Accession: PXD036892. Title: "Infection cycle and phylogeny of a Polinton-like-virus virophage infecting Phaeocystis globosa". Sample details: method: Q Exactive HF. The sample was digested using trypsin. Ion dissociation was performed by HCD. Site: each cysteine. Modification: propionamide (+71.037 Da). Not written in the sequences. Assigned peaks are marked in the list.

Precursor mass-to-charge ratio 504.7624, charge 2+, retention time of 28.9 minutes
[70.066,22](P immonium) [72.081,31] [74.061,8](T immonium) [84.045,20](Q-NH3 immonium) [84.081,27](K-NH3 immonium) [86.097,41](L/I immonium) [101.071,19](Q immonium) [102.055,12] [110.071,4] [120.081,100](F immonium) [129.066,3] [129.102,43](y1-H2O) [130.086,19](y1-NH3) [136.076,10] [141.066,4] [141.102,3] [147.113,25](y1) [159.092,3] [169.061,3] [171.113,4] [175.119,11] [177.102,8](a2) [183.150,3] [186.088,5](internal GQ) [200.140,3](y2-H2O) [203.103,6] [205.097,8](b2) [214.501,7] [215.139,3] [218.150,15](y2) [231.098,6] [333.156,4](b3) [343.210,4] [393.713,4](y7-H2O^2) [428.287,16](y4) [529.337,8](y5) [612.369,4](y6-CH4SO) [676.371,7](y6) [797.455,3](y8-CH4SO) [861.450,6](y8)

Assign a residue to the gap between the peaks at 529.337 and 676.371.
Gap of 147.034 observed, consistent with residue mass 147.035 for methionine (M) with oxidation.

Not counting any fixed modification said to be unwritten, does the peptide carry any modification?
Yes, it is modified: oxidation on M4.

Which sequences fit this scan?
- FGQM[Oxidation]TPLAK - 99%